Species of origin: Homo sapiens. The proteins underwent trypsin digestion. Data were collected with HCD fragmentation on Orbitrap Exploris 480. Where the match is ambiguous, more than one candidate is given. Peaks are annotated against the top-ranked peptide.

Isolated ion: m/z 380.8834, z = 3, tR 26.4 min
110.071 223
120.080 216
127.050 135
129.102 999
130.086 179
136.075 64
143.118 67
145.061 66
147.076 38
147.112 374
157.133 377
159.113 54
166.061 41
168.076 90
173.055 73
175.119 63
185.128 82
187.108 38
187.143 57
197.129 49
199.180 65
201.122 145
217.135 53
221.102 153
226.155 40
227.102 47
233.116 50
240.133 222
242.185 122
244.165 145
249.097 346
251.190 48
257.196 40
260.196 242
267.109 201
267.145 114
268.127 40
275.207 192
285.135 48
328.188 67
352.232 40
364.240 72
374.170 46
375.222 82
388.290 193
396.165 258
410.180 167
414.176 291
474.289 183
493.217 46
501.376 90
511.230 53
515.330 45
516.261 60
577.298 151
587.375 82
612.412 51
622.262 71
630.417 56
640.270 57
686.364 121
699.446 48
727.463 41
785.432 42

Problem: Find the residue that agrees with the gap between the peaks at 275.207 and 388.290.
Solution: With a residue mass of 113.084, leucine or isoleucine (L/I) matches the gap of 113.083.

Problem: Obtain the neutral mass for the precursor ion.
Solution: From (m/z − 1.00728) × 3 we get 1139.628 Da.

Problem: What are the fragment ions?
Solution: 147.112 is y1 +K; 275.207 is y2 +K; 388.290 is y3 +L; 501.376 is y4 +I; 251.190 is y4(2+); 630.417 is y5 +E; 727.463 is y6 +P; 364.240 is y6(2+); 267.109 is b2 +EH; 414.176 is b3 +F; 511.230 is b4 +P; 640.270 is b5 +E; 129.102 is y1-H2O; 130.086 is y1-NH3; 257.196 is y2-H2O; 612.412 is y5-H2O; 249.097 is b2-H2O; 396.165 is b3-H2O; 493.217 is b4-H2O; 622.262 is b5-H2O; 374.170 is internal FPE; 110.071 is immonium H; 120.080 is immonium F

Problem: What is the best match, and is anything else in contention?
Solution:
#1 EHFPEILKK 0.99

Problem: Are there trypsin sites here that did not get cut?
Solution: 1; cleavage was missed after K8.

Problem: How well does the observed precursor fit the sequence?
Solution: Since the calculated m/z is 380.8852, the error works out to -4.8 ppm.

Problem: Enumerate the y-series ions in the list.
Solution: y1, y2, y3, y4, y5 and y6.